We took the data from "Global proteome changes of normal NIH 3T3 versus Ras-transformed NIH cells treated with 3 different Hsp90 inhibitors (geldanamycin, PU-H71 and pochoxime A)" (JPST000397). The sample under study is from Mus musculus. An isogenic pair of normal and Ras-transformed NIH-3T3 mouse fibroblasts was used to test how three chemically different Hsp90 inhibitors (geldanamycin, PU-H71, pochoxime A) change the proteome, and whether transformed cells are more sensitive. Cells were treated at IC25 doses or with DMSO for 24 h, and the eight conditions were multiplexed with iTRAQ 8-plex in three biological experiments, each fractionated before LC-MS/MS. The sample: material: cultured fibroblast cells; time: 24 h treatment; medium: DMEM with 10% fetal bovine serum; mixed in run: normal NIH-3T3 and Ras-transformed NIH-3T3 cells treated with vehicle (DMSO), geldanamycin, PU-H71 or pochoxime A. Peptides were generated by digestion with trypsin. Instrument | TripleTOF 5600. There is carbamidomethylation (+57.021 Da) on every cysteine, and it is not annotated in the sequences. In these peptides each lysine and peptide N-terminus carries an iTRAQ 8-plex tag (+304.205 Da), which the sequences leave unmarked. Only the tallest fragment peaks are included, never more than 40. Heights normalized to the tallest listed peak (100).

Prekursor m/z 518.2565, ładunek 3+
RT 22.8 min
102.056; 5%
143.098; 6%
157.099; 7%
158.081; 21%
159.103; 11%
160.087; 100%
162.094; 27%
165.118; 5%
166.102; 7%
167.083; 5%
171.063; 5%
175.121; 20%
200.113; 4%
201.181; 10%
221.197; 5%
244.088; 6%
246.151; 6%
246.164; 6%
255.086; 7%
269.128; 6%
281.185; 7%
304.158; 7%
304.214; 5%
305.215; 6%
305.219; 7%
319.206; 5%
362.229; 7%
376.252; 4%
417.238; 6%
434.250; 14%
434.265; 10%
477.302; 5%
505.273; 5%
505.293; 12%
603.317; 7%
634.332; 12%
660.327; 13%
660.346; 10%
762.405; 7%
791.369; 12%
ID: EAEQMGGELER (secure)
PTMs: only the fixed ones
Elemental formula: C56[13C]7H105N18[15N]O24S
Calculated monoisotopic mass: 1551.7506 Da
Error: -1.9 ppm
Backbone bonds with an ion: 9 of 10
Protein: Nuclear mitotic apparatus protein 1 (Numa1, E9Q7G0)
Residues: 960-970
Species: Mus musculus
Stretches of unproven order: G7-E8
Peak identities: y1+ (175.121), b1+ (434.250), y6+ (660.327), y7+ (791.369), b2+ (505.293), b3+ (634.332), y5+ (603.317), y2+ (304.158), b4+ (762.405), y3+ (417.238), imm(E) (102.056), a2+ (477.302)